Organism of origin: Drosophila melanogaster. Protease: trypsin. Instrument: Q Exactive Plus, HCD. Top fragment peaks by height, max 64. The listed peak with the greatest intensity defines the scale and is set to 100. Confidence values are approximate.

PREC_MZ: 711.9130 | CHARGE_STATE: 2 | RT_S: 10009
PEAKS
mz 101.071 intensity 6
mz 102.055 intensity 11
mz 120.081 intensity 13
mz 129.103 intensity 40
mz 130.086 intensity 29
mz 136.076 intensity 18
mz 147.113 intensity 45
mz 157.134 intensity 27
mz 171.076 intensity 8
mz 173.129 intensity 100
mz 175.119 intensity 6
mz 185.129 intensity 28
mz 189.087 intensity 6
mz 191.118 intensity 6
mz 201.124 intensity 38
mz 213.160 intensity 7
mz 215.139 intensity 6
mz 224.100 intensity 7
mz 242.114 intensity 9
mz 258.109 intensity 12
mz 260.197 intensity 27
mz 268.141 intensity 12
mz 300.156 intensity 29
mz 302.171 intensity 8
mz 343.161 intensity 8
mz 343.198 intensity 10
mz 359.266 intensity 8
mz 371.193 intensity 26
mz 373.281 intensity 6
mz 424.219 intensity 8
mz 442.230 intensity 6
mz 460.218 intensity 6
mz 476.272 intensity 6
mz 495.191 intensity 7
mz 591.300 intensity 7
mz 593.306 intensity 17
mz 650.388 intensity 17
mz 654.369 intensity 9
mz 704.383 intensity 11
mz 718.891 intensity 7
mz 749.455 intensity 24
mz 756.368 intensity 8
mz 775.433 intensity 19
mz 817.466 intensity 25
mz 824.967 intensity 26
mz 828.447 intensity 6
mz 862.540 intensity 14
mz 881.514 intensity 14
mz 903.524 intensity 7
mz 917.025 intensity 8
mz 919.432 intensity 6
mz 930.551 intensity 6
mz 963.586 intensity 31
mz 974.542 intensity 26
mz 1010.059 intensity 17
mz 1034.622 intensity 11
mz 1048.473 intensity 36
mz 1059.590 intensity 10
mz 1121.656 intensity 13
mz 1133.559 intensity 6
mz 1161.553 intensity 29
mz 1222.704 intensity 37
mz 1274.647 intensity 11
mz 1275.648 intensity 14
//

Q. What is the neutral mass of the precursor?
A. Taking the proton mass 1.00728 off the m/z and then multiplying by 2 gives 1421.811 Da.

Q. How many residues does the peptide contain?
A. It has 13 residues.

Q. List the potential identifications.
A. TVTSATIVYQLVK
Assignment confidence: confident

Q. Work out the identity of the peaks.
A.
m/z 101.071: imm Q
m/z 129.103: y1-18
m/z 130.086: y1-17
m/z 136.076: imm Y
m/z 147.113: y1
m/z 173.129: a2
m/z 201.124: b2
m/z 302.171: b3
m/z 359.266: y3
m/z 371.193: b4-18
m/z 442.230: b5-18
m/z 650.388: y5
m/z 749.455: y6
m/z 862.540: y7
m/z 963.586: y8
m/z 1034.622: y9
m/z 1121.656: y10
m/z 1222.704: y11
Probable co-eluting peptide: AFM(+15.99)EILIDTVEK, 2+, precursor 712.87. Ions: y4 476.272, b4 495.191, y5 591.300, y6 704.383, y7 817.466, y8 930.551, y9 1059.590